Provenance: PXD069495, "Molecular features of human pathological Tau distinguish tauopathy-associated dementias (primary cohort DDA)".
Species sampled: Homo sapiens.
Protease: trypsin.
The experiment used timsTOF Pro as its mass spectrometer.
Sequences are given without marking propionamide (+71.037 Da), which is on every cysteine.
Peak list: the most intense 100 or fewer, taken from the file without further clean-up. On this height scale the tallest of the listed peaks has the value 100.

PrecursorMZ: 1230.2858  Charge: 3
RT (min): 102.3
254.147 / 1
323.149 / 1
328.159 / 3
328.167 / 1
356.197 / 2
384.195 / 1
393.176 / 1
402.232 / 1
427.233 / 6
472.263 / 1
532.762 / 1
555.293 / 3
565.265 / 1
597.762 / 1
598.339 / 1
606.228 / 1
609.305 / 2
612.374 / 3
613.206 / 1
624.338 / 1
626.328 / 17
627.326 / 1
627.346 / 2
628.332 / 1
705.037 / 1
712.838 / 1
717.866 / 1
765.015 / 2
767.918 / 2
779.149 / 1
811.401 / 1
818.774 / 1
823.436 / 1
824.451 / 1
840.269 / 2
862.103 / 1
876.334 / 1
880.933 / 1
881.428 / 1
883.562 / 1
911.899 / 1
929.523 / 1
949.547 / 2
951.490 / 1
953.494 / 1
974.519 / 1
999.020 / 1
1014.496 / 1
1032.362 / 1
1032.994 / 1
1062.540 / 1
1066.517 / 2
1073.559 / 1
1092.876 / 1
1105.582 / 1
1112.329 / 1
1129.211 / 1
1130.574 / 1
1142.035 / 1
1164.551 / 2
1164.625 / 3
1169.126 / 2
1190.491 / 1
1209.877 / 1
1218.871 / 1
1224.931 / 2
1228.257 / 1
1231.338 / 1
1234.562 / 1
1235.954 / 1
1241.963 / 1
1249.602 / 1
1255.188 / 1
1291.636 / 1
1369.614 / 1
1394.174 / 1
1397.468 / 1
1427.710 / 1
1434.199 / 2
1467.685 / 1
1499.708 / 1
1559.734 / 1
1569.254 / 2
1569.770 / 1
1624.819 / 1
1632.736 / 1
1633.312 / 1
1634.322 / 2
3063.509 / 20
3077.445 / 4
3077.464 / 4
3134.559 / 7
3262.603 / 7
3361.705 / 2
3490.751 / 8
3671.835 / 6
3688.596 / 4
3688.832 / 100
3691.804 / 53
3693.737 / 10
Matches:
  AQQVQAPVELYSDWLTVGHVDEFMSFVPIPGTK 0.90
PTMs: none | Error: +2.0 ppm | Matched intensity: 51% | Protein: Protein-arginine deiminase type-2 (PADI2, Q9Y2J8) | Residues: 453-485 | Organism: Homo sapiens | Precursor neutral mass: 3687.836 Da
Ion assignments:
3688.832: prec+
3063.509: y(27)+
626.328: b(6)+
3134.559: y(28)+
3262.603: y(29)+
427.233: b(4)+
3077.464: b(27)+
555.293: b(5)+
612.374: y(6)+
328.159: b(3)+
609.305: b(6)-NH3+
3361.705: y(30)+
1434.199: y(25)++
881.428: y(16)++ isotope
402.232: y(4)+
1130.574: y(20)++
880.933: y(16)++
951.490: b(9)+
627.326: b(6)+ isotope